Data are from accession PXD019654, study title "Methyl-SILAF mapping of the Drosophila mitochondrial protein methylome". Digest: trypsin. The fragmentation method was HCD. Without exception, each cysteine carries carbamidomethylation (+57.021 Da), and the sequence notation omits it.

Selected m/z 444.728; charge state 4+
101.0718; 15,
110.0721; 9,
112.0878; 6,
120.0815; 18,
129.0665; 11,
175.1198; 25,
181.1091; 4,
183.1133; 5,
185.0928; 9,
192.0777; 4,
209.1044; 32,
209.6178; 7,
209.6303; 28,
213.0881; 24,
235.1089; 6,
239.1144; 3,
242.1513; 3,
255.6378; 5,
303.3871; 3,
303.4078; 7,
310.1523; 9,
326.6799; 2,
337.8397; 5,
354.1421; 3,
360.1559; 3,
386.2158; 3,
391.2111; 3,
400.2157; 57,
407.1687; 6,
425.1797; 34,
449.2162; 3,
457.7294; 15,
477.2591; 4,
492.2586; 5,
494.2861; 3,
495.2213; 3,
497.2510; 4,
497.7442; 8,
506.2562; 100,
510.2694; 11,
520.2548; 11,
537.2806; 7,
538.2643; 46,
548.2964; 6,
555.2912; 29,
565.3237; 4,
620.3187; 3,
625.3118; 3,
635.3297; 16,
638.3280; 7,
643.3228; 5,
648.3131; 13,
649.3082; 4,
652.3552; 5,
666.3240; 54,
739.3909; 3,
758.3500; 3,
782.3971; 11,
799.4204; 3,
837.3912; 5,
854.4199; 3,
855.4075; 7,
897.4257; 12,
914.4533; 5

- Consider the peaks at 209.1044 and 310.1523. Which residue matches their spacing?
  Peak-to-peak difference 101.0479; matches threonine (T), residue mass 101.0477.

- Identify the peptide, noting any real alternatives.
  AHTDLQVPDFSAYRR
ID confidence: almost certain

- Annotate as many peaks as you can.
  101.07 (imm Q), 110.07 (imm H), 112.09 (imm R-NH3), 120.08 (imm F), 175.12 (y1), 181.11 (a2), 185.09 (int PD-CO), 209.10 (b2), 213.09 (int PD), 235.11 (int FS), 239.11 (int HT), 242.15 (int LQ), 310.15 (b3), 326.68 (y5++), 337.84 (y8+++), 354.14 (int HTD), 360.16 (int PDF), 391.21 (y6-H2O++), 400.22 (y6++), 407.17 (b4-H2O), 425.18 (b4), 449.22 (y7-NH3++), 457.73 (y7++), 477.26 (y3-NH3), 494.29 (y3), 497.25 (y8-H2O++), 497.74 (y8-NH3++), 506.26 (y8++), 510.27 (a5), 520.25 (b5-H2O), 538.26 (b5), 548.30 (y4-NH3), 565.32 (y4), 635.33 (y5-NH3), 638.33 (a6), 648.31 (b6-H2O), 652.36 (y5), 666.32 (b6), 782.40 (y6-NH3), 799.42 (y6), 897.43 (y7-NH3), 914.45 (y7)

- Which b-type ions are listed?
  b2, b3, b4, b5 and b6.

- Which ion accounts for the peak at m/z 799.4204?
  The peak at m/z 799.4204 is the ion y6, which here means the last 6 residues (FSAYRR), charge 1+.